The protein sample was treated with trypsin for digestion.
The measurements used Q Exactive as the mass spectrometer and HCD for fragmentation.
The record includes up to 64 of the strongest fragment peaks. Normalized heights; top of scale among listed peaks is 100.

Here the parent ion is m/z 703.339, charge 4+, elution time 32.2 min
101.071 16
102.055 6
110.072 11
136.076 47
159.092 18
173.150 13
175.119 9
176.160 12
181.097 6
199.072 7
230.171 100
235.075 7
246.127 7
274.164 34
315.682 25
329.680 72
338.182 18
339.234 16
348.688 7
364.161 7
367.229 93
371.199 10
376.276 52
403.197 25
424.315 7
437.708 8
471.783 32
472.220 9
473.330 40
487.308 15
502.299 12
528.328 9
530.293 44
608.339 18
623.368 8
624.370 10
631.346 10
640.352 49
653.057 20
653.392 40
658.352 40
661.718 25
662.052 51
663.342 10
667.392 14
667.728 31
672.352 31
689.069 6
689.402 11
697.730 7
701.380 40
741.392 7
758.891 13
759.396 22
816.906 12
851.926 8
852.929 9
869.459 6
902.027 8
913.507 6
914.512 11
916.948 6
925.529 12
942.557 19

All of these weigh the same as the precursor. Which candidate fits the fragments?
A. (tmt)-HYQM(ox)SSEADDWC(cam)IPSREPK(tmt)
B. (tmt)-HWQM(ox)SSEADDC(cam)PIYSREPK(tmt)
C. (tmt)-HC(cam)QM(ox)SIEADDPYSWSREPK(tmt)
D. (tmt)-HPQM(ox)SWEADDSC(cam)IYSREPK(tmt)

A fits best. b and y ions matched in the spectrum: 14 for A, 3 for B, 3 for C and 3 for D.

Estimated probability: 99%
Ions assigned: 101.071 imm(Q), 102.055 imm(E), 110.072 imm(H), 136.076 imm(Y), 159.092 imm(W), 230.171 whole tag, 235.075 internal M(ox)S, 329.680 b3²⁺, 339.234 a1, 367.229 b1, 376.276 y1, 403.197 b4²⁺, 437.708 b5-H2O²⁺, 471.783 y6²⁺, 473.330 y2, 502.299 a2, 528.328 y7²⁺, 530.293 b2, 608.339 y8²⁺, 658.352 b3, 701.380 y9²⁺, 741.392 b4-CH4SO, 758.891 y10²⁺, 759.396 y10²⁺+i, 851.926 y12²⁺, 925.529 y6-NH3, 942.557 y6